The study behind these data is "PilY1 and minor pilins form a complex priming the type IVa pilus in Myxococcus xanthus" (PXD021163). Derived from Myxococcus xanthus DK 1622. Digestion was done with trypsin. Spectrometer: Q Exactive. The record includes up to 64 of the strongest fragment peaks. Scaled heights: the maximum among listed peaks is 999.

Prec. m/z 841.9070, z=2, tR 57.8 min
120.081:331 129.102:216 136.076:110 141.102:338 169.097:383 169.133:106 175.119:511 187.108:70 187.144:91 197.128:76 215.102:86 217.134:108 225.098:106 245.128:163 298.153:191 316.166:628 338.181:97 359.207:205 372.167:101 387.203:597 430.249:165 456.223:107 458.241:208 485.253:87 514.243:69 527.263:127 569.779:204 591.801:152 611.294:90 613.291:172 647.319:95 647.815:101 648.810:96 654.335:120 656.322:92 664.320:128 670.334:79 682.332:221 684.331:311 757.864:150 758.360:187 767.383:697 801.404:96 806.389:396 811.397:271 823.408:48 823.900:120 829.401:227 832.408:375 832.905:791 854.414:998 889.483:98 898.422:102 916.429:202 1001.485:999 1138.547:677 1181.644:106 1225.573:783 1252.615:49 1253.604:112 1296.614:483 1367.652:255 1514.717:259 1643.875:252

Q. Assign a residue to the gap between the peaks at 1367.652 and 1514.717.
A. The residue mass of phenylalanine (F) is 147.068, which matches the gap of 147.065.

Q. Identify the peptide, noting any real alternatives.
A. APFAASHFSPGQFYR (almost certain, 99%)

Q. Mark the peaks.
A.
m/z 1001.485: y8
m/z 854.414: y7
m/z 832.905: precursor-H2O²⁺
m/z 1225.573: y10
m/z 767.383: y6
m/z 1138.547: y9
m/z 316.166: b3
m/z 387.203: b4
m/z 175.119: y1
m/z 1296.614: y11
m/z 806.389: y14²⁺
m/z 169.097: b2
m/z 141.102: a2
m/z 120.081: immonium F
m/z 684.331: y12²⁺
m/z 811.397: b8-H2O
m/z 1514.717: y13
m/z 1367.652: y12
m/z 829.401: b8
m/z 682.332: b7
m/z 458.241: b5
m/z 359.207: a4
m/z 569.779: y9²⁺
m/z 916.429: b9
m/z 298.153: b3-H2O
m/z 758.360: y13²⁺ iso1
m/z 613.291: y10²⁺
m/z 430.249: a5
m/z 245.128: int. PF
m/z 757.864: y13²⁺
m/z 664.320: b7-H2O
m/z 527.263: b6-H2O
m/z 654.335: a7
m/z 136.076: immonium Y
m/z 217.134: int. PF-CO
m/z 225.098: int. SH
m/z 898.422: b9-H2O
m/z 372.167: int. SHF
m/z 338.181: y2
m/z 801.404: a8
m/z 648.810: y11²⁺
m/z 611.294: int. PFAASH
m/z 485.253: y3
m/z 670.334: y5